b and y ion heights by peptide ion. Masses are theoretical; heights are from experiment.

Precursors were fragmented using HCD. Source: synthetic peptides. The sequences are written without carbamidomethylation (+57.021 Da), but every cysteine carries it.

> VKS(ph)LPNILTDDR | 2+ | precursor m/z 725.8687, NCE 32
(175.119 15%) (y1),(228.171 27%) (b2),(290.146 25%) (y2),(395.169 2%) (b3),(405.173 2%) (y3)
(472.246 3%) (y8(2+)),(506.221 7%) (y4),(619.305 12%) (y5),(676.334 4%) (y11(2+)),(732.389 5%) (y6)
(846.432 4%) (y7),(943.484 100%) (y8),(1056.568 21%) (y9),(1223.567 8%) (y10)

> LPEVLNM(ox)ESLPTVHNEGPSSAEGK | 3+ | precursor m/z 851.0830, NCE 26
(204.134 27%) (y2),(211.144 18%) (b2),(340.187 36%) (b3),(439.255 55%) (b4),(552.339 27%) (b5)
(556.752 36%) (y11(2+)),(675.331 9%) (y7),(705.336 100%) (y14(2+)),(732.352 36%) (y8),(761.878 18%) (y15(2+))
(788.906 18%) (b14(2+)),(805.394 27%) (y16(2+)),(861.395 27%) (y9),(869.916 27%) (y17(2+)),(910.448 18%) (b16(2+))
(943.433 27%) (y18(2+)),(975.438 36%) (y10),(1000.455 73%) (y19(2+)),(1029.492 9%) (b9),(1056.997 73%) (y20(2+))
(1106.531 36%) (y21(2+)),(1112.497 36%) (y11),(1142.576 27%) (b10),(1171.052 36%) (y22(2+)),(1174.557 9%) (b22(2+))
(1409.666 36%) (y14)

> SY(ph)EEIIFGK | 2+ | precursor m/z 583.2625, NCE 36
(147.113 31%) (y1),(204.134 74%) (y2),(331.069 71%) (b2),(351.203 100%) (y3),(460.112 41%) (b3)
(464.287 37%) (y4),(577.371 12%) (y5),(589.154 53%) (b4),(702.238 11%) (b5),(706.413 12%) (y6)
(835.456 19%) (y7),(1078.486 4%) (y8)

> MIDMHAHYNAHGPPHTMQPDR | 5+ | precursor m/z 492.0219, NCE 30
(175.119 72%) (y1),(245.132 30%) (b2),(387.199 100%) (y3),(491.232 8%) (y8(2+)),(515.257 79%) (y4)
(539.759 33%) (y9(2+)),(568.269 60%) (y10(2+)),(586.602 13%) (y15(3+)),(604.268 23%) (b16(3+)),(610.281 54%) (y16(3+))
(636.799 24%) (y11(2+)),(646.298 67%) (y5),(655.968 10%) (y17(3+)),(729.339 10%) (y13(2+)),(737.990 35%) (y19(3+))
(738.319 38%) (b13(2+)),(747.345 56%) (y6),(810.870 10%) (y14(2+)),(879.400 8%) (y15(2+)),(884.404 12%) (y7)
(981.457 24%) (y8)

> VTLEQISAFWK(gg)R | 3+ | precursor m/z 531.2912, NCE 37
(175.119 24%) (y1),(201.123 18%) (b2),(302.172 3%) (y3(2+)),(314.207 2%) (b3),(375.706 8%) (y4(2+))
(417.257 23%) (y2),(443.250 6%) (b4),(571.309 11%) (b5),(603.336 66%) (y3),(684.393 2%) (b6)
(750.405 60%) (y4),(821.442 50%) (y5),(908.474 100%) (y6),(1021.558 30%) (y7),(1149.616 12%) (y8)
(1278.659 7%) (y9)

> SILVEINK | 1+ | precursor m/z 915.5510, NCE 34
(147.113 7%) (y1),(201.123 50%) (b2),(261.156 47%) (y2),(314.207 100%) (b3),(374.240 43%) (y3)
(413.276 45%) (b4),(503.282 32%) (y4),(542.318 41%) (b5),(602.351 21%) (y5),(655.403 4%) (b6)
(715.435 16%) (y6),(769.445 3%) (b7)

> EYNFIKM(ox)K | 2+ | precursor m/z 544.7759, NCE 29
(147.113 33%) (y1),(293.113 44%) (b2),(294.148 67%) (y2),(341.701 12%) (y5(2+)),(398.723 56%) (y6(2+))
(407.156 31%) (b3),(422.243 80%) (y3),(480.255 74%) (y7(2+)),(535.327 69%) (y4),(554.225 17%) (b4)
(667.309 4%) (b5),(682.396 66%) (y5),(796.439 100%) (y6),(942.439 13%) (b7),(959.502 3%) (y7)

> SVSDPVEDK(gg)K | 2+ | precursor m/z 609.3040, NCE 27
(147.113 3%) (y1),(187.108 59%) (b2),(274.140 11%) (b3),(389.167 14%) (b4),(389.251 16%) (y2)
(415.224 61%) (y6(2+)),(472.738 7%) (y7(2+)),(504.278 8%) (y3),(516.254 26%) (y8(2+)),(565.788 3%) (y9(2+))
(585.288 3%) (b6),(633.320 16%) (y4),(714.330 1%) (b7),(732.389 9%) (y5),(829.441 100%) (y6)
(944.468 21%) (y7),(1031.500 94%) (y8),(1071.495 2%) (b9)

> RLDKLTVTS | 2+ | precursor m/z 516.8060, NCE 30
(106.050 3%) (y1),(207.098 100%) (y2),(306.166 8%) (y3),(364.227 38%) (b6(2+)),(385.219 26%) (b3)
(407.214 4%) (y4),(413.761 77%) (b7(2+)),(464.285 63%) (b8(2+)),(513.314 26%) (b4),(626.398 40%) (b5)
(727.446 47%) (b6),(826.515 67%) (b7)

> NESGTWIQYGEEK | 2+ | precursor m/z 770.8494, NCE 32
(147.113 13%) (y1),(244.093 100%) (b2),(276.155 25%) (y2),(331.125 16%) (b3),(388.146 4%) (b4)
(405.198 9%) (y3),(462.219 56%) (y4),(489.194 6%) (b5),(526.756 2%) (y8(2+)),(625.283 88%) (y5)
(675.273 3%) (b6),(753.341 78%) (y6),(788.357 2%) (b7),(866.425 86%) (y7),(1052.505 55%) (y8)
(1153.552 19%) (y9),(1210.574 46%) (y10),(1297.606 68%) (y11),(1426.649 2%) (y12)

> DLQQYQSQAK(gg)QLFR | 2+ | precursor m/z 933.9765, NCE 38
(175.119 34%) (y1),(229.118 44%) (b2),(322.187 27%) (y2),(357.177 37%) (b3),(435.271 21%) (y3)
(485.235 16%) (b4),(546.301 10%) (y8(2+)),(563.330 33%) (y4),(648.299 7%) (b5),(805.468 32%) (y5)
(863.389 1%) (b7),(876.505 45%) (y6),(1004.564 30%) (y7),(1091.596 100%) (y8),(1219.654 69%) (y9)
(1382.718 65%) (y10),(1510.776 28%) (y11)